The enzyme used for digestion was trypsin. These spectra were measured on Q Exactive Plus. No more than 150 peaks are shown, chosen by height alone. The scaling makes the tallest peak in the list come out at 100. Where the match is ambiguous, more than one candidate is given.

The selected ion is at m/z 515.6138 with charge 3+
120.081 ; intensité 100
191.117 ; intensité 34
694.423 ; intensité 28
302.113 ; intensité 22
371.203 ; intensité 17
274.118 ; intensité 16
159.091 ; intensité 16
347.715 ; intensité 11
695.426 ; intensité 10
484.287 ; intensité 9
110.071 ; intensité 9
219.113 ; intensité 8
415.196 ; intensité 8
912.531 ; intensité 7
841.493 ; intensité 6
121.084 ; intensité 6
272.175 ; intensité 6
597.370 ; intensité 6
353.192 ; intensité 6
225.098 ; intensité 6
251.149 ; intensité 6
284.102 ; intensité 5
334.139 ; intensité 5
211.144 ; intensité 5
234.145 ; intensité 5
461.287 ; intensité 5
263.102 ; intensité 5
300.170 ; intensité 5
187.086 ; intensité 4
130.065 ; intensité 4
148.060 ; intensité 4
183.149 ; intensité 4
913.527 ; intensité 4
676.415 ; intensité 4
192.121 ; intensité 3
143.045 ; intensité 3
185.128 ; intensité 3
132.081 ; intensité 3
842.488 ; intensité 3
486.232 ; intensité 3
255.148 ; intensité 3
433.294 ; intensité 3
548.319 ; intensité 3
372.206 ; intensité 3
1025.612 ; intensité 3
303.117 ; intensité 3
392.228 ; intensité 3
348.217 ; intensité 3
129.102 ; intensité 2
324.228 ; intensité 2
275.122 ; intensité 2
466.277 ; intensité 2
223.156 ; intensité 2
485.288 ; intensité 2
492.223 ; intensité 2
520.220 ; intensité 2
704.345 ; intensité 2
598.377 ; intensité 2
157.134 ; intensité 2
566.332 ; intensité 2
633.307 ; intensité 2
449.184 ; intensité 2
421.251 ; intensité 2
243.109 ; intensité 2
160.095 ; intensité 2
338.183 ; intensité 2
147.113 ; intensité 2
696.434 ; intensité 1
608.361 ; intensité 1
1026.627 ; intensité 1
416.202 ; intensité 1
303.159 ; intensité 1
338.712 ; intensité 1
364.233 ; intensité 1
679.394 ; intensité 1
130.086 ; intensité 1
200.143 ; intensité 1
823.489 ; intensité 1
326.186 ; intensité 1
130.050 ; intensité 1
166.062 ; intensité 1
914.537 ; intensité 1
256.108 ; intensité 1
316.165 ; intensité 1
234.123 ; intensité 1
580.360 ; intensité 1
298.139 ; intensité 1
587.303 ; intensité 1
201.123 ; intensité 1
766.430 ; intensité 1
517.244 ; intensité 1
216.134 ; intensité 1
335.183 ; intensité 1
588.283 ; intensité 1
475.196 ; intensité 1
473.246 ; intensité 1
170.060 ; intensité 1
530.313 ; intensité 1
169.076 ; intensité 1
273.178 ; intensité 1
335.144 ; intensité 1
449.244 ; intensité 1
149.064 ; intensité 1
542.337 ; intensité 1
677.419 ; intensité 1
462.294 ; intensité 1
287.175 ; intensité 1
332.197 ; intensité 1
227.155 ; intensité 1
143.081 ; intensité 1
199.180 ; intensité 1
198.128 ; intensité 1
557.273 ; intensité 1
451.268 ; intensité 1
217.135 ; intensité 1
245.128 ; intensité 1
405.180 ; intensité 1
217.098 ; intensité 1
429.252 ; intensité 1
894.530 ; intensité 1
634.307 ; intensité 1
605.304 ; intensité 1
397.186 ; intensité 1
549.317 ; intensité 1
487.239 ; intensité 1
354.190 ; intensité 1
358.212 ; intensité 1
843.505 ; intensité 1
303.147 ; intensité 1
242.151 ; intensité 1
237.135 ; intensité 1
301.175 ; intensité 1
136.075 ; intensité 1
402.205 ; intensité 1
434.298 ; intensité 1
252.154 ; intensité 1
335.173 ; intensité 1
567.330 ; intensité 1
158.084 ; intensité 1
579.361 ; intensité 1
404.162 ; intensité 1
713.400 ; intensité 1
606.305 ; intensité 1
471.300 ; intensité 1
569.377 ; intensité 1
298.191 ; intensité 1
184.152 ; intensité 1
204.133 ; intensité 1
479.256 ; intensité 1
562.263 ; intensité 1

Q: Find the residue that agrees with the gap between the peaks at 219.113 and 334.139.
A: The residue mass of aspartate (D) is 115.027, which matches the gap of 115.026.

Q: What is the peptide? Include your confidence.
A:
  AFDWLAFPLLHSK [high, 99%]

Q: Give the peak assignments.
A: 110.071 [immonium H], 120.081 [immonium F], 121.084 [immonium F isotope], 129.102 [y1-H2O], 130.086 [y1-NH3], 147.113 [y1], 157.134 [internal LA-CO], 159.091 [immonium W], 160.095 [immonium W isotope], 183.149 [internal PL-CO], 184.152 [internal PL-CO isotope], 185.128 [internal LA], 191.117 [a2], 192.121 [a2 isotope], 211.144 [internal PL], 216.134 [y2-H2O], 217.135 [internal FP-CO], 219.113 [b2], 223.156 [internal LH-CO], 225.098 [internal HS], 234.145 [y2], 245.128 [internal FP], 251.149 [internal LH], 252.154 [internal LH isotope], 263.102 [internal FD], 272.175 [internal WL-CO], 273.178 [internal WL-CO isotope], 274.118 [internal DW-CO], 275.122 [internal DW-CO isotope], 300.170 [internal WL], 301.175 [internal WL isotope], 302.113 [internal DW], 303.117 [internal DW isotope], 316.165 [internal AFP], 324.228 [internal PLL], 332.197 [internal LAF], 334.139 [b3], 335.144 [b3 isotope], 338.183 [internal LHS], 338.712 [y6-H2O(2+)], 347.715 [y6(2+)], 348.217 [y6(2+) isotope], 353.192 [y3-H2O], 358.212 [internal FPL], 364.233 [internal LLH], 371.203 [y3], 372.206 [y3 isotope], 415.196 [internal DWL], 416.202 [internal DWL isotope], 421.251 [y7(2+)], 429.252 [internal LAFP], 449.184 [internal FDW], 451.268 [internal LLHS], 461.287 [internal PLLH], 462.294 [internal PLLH isotope], 466.277 [y4-H2O], 471.300 [internal FPLL], 484.287 [y4], 485.288 [y4 isotope], 486.232 [internal DWLA], 487.239 [internal DWLA isotope], 492.223 [a4], 520.220 [b4], 548.319 [internal PLLHS], 562.263 [internal FDWL], 579.361 [y5-H2O], 597.370 [y5], 598.377 [y5 isotope], 605.304 [a5], 606.305 [a5 isotope], 633.307 [b5], 634.307 [b5 isotope], 676.415 [y6-H2O], 677.419 [y6-H2O isotope], 694.423 [y6], 695.426 [y6 isotope], 696.434 [y6 2nd isotope], 704.345 [b6], 823.489 [y7-H2O], 841.493 [y7], 894.530 [y8-H2O], 912.531 [y8], 913.527 [y8 isotope], 914.537 [y8 2nd isotope], 1025.612 [y9]

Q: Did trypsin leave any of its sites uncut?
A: None were missed.

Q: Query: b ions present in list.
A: b2, b3, b4, b5 and b6.

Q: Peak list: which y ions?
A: y1, y2, y3, y4, y5, y6, y7, y8 and y9.

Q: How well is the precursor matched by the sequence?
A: The deviation from the calculated m/z of 515.6135 is +0.5 ppm.